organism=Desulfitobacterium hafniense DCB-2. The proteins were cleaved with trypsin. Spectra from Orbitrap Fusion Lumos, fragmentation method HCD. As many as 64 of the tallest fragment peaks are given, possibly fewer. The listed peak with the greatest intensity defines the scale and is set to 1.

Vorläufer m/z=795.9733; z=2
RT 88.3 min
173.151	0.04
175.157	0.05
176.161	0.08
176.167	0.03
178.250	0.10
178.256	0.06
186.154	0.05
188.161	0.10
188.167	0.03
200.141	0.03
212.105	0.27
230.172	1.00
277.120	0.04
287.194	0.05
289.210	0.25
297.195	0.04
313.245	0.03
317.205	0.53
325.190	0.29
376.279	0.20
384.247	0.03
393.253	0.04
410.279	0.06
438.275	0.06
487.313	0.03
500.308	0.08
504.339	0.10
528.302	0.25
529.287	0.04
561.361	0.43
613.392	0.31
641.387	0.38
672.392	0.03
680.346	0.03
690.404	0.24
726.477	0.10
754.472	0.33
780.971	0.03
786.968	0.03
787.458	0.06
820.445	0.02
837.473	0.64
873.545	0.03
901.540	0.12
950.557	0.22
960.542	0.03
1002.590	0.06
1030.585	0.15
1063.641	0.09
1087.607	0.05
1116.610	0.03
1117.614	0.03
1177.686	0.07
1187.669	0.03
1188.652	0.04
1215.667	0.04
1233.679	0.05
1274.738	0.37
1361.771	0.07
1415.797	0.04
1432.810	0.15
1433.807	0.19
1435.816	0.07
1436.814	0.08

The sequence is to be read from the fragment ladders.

Precursor record: m/z 795.9733 | charge 2+ | neutral mass 1589.932 Da.

y series | from C-terminus | start H2O + H+ (19.018):
y1 376.279: +357.261 = K(+229.16)
y2 504.339: +128.060 = Q
y3 561.361: +57.022 = G
y4 690.404: +129.043 = E
y5 837.473: +147.069 = F
y6 950.557: +113.084 = L/I
y7 1063.641: +113.084 = L/I
y8 1177.686: +114.045 = N
y9 1274.738: +97.052 = P
From: last y ion; to: whole peptide (MH+); difference: 316.20 = S with the terminal +229.16

In the b series, reading runs from the N-terminus and begins at a proton (1.007):
b1 317.205: +316.198 = S with the terminal +229.16
b3 528.302: +211.097 = a gap that may be N + P (this step gives no order)
b4 641.387: +113.085 = L/I
b5 754.472: +113.085 = L/I
b6 901.540: +147.068 = F
b7 1030.585: +129.045 = E
b8 1087.607: +57.022 = G
b9 1215.667: +128.060 = Q
From the last b ion to the whole peptide (MH+ - H2O): 357.26 = K(+229.16)

The peptide assignment is (tmt)-SPNLIFEGQK(tmt), for which the calculated mass is 1589.918 Da. These steps cannot tell L from I.

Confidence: 99%
Ion assignments:
int(PN) 212.105
cleaved tag 230.172
int(FE) 277.120
a1+ 289.210
b1+ 317.205
int(PNL) 325.190
y1+ 376.279
int(PNLI) 438.275
y2-NH3+ 487.313
a3+ 500.308
y2+ 504.339
b3+ 528.302
y3+ 561.361
a4+ 613.392
b4+ 641.387
y4-H2O+ 672.392
y4+ 690.404
a5+ 726.477
b5+ 754.472
precursor-H2O++ 786.968
precursor-NH3++ 787.458
y5-NH3+ 820.445
y5+ 837.473
a6+ 873.545
b6+ 901.540
y6+ 950.557
a7+ 1002.590
b7+ 1030.585
y7+ 1063.641
b8+ 1087.607
y8+ 1177.686
a9+ 1187.669
b9+ 1215.667
y9+ 1274.738